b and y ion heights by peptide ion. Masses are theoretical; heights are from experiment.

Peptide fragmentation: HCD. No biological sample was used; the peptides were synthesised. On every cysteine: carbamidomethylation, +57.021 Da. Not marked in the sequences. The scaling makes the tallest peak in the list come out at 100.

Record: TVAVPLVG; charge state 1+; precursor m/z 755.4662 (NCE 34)
175.108	9	y(2)
201.123	36	b(2)
272.160	100	b(3)
288.192	6	y(3)
371.229	12	b(4)
385.245	87	y(4)
468.282	3	b(5)
484.313	4	y(5)
581.366	8	b(6)

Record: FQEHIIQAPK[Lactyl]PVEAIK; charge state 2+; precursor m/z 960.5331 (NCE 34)
147.113	43	y(1)
276.134	18	b(2)
331.234	21	y(3)
405.177	18	b(3)
542.236	99	b(4)
655.320	80	b(5)
656.398	100	y(6)
768.404	44	b(6)
896.462	35	b(7)
953.567	55	y(8)
967.500	55	b(8)
1024.604	31	y(9)
1264.668	47	b(10)
1265.746	42	y(11)

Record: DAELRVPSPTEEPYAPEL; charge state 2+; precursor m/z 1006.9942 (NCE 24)
316.114	2	b(3)
358.197	100	y(3)
429.234	13	y(4)
585.299	5	b(5)
662.823	3	b(12)^2+
684.367	12	b(6)
689.350	18	y(6)
711.349	3	b(13)^2+
792.881	4	b(14)^2+
818.393	3	y(7)
828.399	13	b(15)^2+
868.452	6	b(8)
941.447	2	b(17)^2+
1066.553	2	b(10)
1145.536	3	y(10)
1195.595	3	b(11)
1324.638	11	b(12)
1329.621	3	y(12)
1655.791	1	b(15)

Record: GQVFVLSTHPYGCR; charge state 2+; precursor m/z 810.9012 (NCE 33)
175.119	6	y(1)
186.087	100	b(2)
285.156	32	b(3)
392.171	4	y(3)
432.224	8	b(4)
531.293	4	b(5)
595.293	3	y(10)^2+
644.377	3	b(6)
652.287	39	y(5)
718.361	6	y(12)^2+
789.346	13	y(6)
890.394	17	y(7)
977.426	43	y(8)
1090.510	47	y(9)
1189.578	27	y(10)
1336.647	23	y(11)
1435.715	6	y(12)

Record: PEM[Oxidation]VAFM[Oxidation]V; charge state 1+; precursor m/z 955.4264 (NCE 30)
227.103	18	b(2)
265.122	12	y(2)
374.138	100	b(3)
412.190	19	y(3)
473.206	55	b(4)
544.244	53	b(5)
582.296	8	y(5)
691.312	23	b(6)
729.331	5	y(6)

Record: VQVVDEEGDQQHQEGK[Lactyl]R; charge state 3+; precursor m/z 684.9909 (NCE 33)
175.119	17	y(1)
228.134	100	b(2)
327.203	25	b(3)
375.235	3	y(2)
413.712	4	y(6)^2+
426.271	2	b(4)
432.257	22	y(3)
541.771	5	y(8)^2+
561.299	20	y(4)
599.284	3	y(9)^2+
627.795	29	y(10)^2+
689.358	28	y(5)
692.316	16	y(11)^2+
756.837	24	y(12)^2+
799.383	1	b(7)
814.351	60	y(13)^2+
826.417	39	y(6)
863.885	58	y(14)^2+
913.419	54	y(15)^2+
954.475	16	y(7)
977.448	2	y(16)^2+
1082.534	14	y(8)
1197.561	4	y(9)
1254.582	20	y(10)
1383.625	8	y(11)
1512.667	2	y(12)
1627.694	7	y(13)

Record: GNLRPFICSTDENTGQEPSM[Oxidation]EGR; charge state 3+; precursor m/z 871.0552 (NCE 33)
175.119	14	y(1)
232.140	15	y(2)
346.655	16	y(6)^2+
361.183	13	y(3)
441.257	24	b(4)
595.250	13	y(5)
685.378	21	b(6)
692.303	100	y(6)
798.462	26	b(7)
821.346	32	y(7)
949.404	10	y(8)
1006.426	31	y(9)
1107.474	9	y(10)

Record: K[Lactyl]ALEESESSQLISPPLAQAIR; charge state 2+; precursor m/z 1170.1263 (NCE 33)
175.119	17	y(1)
272.160	20	b(2)
288.203	6	y(2)
359.240	6	y(3)
385.245	25	b(3)
487.299	6	y(4)
514.287	11	b(4)
558.336	10	y(5)
643.330	7	b(5)
694.351	2	b(12)^2+
730.362	2	b(6)
768.473	6	y(7)
865.525	100	y(8)
946.436	3	b(8)
952.557	96	y(9)
1065.641	39	y(10)
1161.527	6	b(10)
1178.726	27	y(11)
1274.611	5	b(11)
1306.784	8	y(12)
1393.816	14	y(13)
1480.848	18	y(14)
1609.891	9	y(15)
1696.923	12	y(16)
1825.965	4	y(17)
1955.008	4	y(18)

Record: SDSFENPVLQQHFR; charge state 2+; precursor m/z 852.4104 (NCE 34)
175.119	7	y(1)
203.066	11	b(2)
290.098	16	b(3)
322.187	11	y(2)
437.167	2	b(4)
459.246	13	y(3)
512.788	10	y(8)^2+
566.209	5	b(5)
569.809	2	y(9)^2+
587.305	14	y(4)
680.252	1	b(6)
707.865	1	y(11)^2+
715.363	23	y(5)
777.305	1	b(7)
828.448	36	y(6)
927.516	12	y(7)
1024.569	100	y(8)
1138.612	35	y(9)
1267.654	21	y(10)
1414.723	2	y(11)
1501.755	2	y(12)